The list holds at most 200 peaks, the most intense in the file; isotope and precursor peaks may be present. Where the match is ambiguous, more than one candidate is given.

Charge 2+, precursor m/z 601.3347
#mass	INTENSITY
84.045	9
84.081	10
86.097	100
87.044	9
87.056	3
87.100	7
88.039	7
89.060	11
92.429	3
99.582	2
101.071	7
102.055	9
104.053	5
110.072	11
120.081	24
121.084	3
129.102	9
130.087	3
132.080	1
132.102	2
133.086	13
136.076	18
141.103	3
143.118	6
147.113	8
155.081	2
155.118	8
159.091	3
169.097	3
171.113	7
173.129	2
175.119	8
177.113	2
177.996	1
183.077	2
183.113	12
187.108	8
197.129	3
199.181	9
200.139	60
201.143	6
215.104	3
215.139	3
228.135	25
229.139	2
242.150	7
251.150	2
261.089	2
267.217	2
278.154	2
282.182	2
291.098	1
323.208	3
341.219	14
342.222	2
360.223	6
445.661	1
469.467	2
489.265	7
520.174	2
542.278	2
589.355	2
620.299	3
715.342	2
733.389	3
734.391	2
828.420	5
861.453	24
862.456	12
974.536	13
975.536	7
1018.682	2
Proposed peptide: NLLGALMENVK 99%
Calculated mass: 1200.6536 Da | Precursor mass error: +1.0 ppm | Share of listed intensity explained: 64% | Backbone bonds with an ion: 7 of 10 | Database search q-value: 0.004 | Order not shown by the fragments: N1-L2, G4-A5, N9-V10
Peak assignments: [(84.05, "Imm-E-H2O"), (84.08, "Imm-K-NH3"), (86.10, "Imm-L/I"), (87.06, "a1"), (87.10, "Imm-L/I M+1"), (102.06, "Imm-E"), (104.05, "Imm-M"), (129.10, "y1-H2O"), (130.09, "y1-NH3"), (143.12, "int LG-CO"), (147.11, "y1"), (171.11, "int LG"), (200.14, "a2"), (201.14, "a2 M+1"), (228.14, "b2"), (229.14, "b2 M+1"), (242.15, "int LGA"), (261.09, "int ME"), (323.21, "b3-H2O"), (341.22, "b3"), (342.22, "b3 M+1"), (360.22, "y3"), (489.27, "y4"), (620.30, "y5"), (733.39, "y6"), (734.39, "y6 M+1"), (861.45, "y8"), (862.46, "y8 M+1"), (974.54, "y9"), (975.54, "y9 M+1")]

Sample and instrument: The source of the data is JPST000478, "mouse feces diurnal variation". Sample conditions: organism: Mus musculus; material: feces. The protease used was trypsin. Mass spectrometer used: Q Exactive.